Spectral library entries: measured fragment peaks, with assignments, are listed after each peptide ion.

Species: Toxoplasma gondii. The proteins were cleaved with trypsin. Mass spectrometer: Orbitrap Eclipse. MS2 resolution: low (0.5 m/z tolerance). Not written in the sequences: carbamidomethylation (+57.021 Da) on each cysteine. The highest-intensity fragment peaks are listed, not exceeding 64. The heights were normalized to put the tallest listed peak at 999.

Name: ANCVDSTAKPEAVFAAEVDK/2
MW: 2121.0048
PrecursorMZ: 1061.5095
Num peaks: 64
120.14 87 F immonium
129.11 193 y1-18
133.04 138
147.09 167 y1
204.07 96
262.18 373 y2
337.22 97
346.16 376 b3
347.22 89
354.22 108
361.27 190 y3
375.18 176
426.30 93
445.26 101 b4
462.20 105
490.30 191 y4
525.24 94
560.25 161 b5
561.35 284 y5
562.31 128 y5 isotope
615.45 91 y6-17
616.38 83
632.42 230 y6
633.30 112 y6 isotope
658.48 86
672.54 83 b13^2
745.78 115
757.34 87
767.51 86
779.44 219 y7
780.41 139 y7 isotope
781.84 85
782.61 188
784.48 84
792.36 84
802.50 102 b8-17
815.53 212
819.46 125 b8
950.69 134
969.61 138
998.72 121
1017.87 98
1031.70 83
1043.71 235
1044.66 161
1052.87 258 precursor-18^2
1053.58 164
1064.21 80
1175.76 999 y11
1176.76 504 y11 isotope
1177.74 171
1304.01 243
1305.77 90
1343.76 136 b13
1344.81 79 b13 isotope
1374.86 130 y13
1375.85 121 y13 isotope
1476.10 95
1476.97 99
1562.96 135 y15
1564.01 113 y15 isotope
1678.05 99
1678.96 92
1762.24 89
Estimated probability: 0.99

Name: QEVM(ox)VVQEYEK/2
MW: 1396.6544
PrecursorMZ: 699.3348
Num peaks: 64
101.06 109 a1
129.09 259 y1-18
136.14 146 Y immonium
147.03 336 y1
166.25 115
213.06 140
219.16 174
230.21 190 a2
231.06 153
240.11 320 b2-18
241.07 164
247.07 110
258.12 332 b2
276.15 148 y2
312.22 128
339.27 147 b3-18
340.21 295 b3-17
357.21 213 b3
363.25 182
378.24 110
422.22 150 y3-17
423.07 102
439.32 281 y3
440.30 114 y3 isotope
486.14 196
487.29 514 b4-17
488.15 140 b4-17 isotope
489.59 249
510.38 214
520.93 118
558.38 150
568.34 264 y4
569.36 125 y4 isotope
570.48 145
584.40 154
585.35 135
586.20 203
587.34 123
593.31 102
604.46 110
649.46 155
650.31 117
658.72 734
659.40 146
678.46 146
679.36 311 y5-17
681.53 460
682.58 331
690.67 999 precursor-18^2
691.48 353
696.47 325 y5
702.39 110 b6
795.47 594 y6
796.45 276 y6 isotope
797.34 158
894.58 385 y7
895.56 254 y7 isotope
941.50 135 b8-18
977.64 220
978.72 185
1041.58 268 y8
1042.53 111 y8 isotope
1076.60 112
1140.73 248 y9
Estimated probability: 0.99

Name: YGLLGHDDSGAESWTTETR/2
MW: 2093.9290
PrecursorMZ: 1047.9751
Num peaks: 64
110.04 178 H immonium
125.95 207
138.09 229
175.22 396 y1
221.09 218 b2
334.13 346 b3
488.46 176 y4-18
506.04 192
607.27 302 y5
608.35 179
613.36 180
621.54 223
641.39 352 b6
715.13 184
732.60 178
741.68 222
761.50 179
787.25 202
793.21 235 y6
796.55 595 y14^2
807.41 223
825.10 447 y15^2
844.32 245
853.51 244 b8-18
871.56 396 b8
880.57 250 y7
881.40 433 y16^2
909.88 361
917.58 209
924.50 188
931.34 258
943.51 222
958.53 219 b9
965.41 222
966.71 247 y18^2
972.47 198
979.94 224
983.66 205
984.75 999
989.76 248
991.51 223 y8-18
1001.93 365
1009.55 269 y8
1016.81 182
1018.91 198
1025.53 186
1029.53 228
1030.71 239
1038.45 223
1039.22 595 precursor-18^2
1040.59 248
1050.82 248
1078.84 322
1093.68 295
1110.63 314
1121.31 224
1137.60 183 y10
1224.71 443 y11
1263.43 219
1340.68 188
1454.67 370 y13
1455.67 237 y13 isotope
1648.76 313 y15
1649.75 178 y15 isotope
Estimated probability: 0.99

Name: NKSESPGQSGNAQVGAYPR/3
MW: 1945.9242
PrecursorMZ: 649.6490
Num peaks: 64
129.08 119
172.09 63
175.16 102 y1
200.15 56
209.18 63
226.13 118 b2-17
243.14 153 b2
255.19 114 y2-17
272.24 135 y2
283.20 66
312.20 53 b3-18
330.19 69 b3
350.63 53
359.28 55
414.50 56
432.20 58
435.23 138 y3
441.22 79 b4-18
459.23 113 b4
460.39 65
506.41 90 y4
512.46 55
528.22 65 b5-18
543.89 71 b11^2
546.33 214 b5
551.45 62
563.33 999 y5
564.37 377 y5 isotope
565.32 72
570.12 71
570.99 66
579.60 228 b12^2
585.30 52
588.04 62
595.36 58
612.40 70
617.51 64
626.46 61
628.52 61
632.55 52
634.59 63
644.25 68
662.45 506 y6
663.46 240 y6 isotope
672.40 55 a7
684.48 67
692.64 65
693.53 65
700.43 71 b7
701.56 150 y14^2
773.49 82 y7-17
790.48 354 y7
791.57 140 y7 isotope
828.50 154 b8
844.30 60
861.51 154 y8
862.51 111
972.49 60 b10
975.59 67 y9
1015.54 52 y10-17
1032.64 79 y10
1033.62 53 y10 isotope
1119.64 119 y11
1120.70 97 y11 isotope
Estimated probability: 0.99

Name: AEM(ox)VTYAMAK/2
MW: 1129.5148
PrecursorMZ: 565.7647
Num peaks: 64
84.01 136
86.00 212
109.97 119
116.09 118
129.17 265 y1-18
130.15 132
136.06 300 Y immonium
143.12 134
147.14 130 y1
158.12 105
161.06 389
171.09 160
173.11 214 a2
175.11 240
185.16 102
187.14 95
189.16 257
201.13 205 b2
218.21 122 y2
219.13 100
228.06 124
271.28 93
291.14 136
328.21 102
348.29 149 b3
349.37 104
406.27 98
419.12 94
420.30 96 y4
431.40 93
451.24 193
452.18 96
458.61 112
476.21 98
543.91 233
551.16 100
557.21 999 precursor-18^2
557.96 561
583.43 112 y5
584.66 110
594.13 154
597.39 161
608.33 156
673.49 128
675.60 146
684.41 272 y6
725.92 96
745.47 286
754.52 168
758.53 94
783.49 141 y7
784.50 110
802.45 531
803.47 136
843.50 107
861.69 144
866.57 100
901.55 339
902.63 144
956.56 100
974.82 133
1014.65 125
1071.71 102
1115.66 157
Estimated probability: 0.99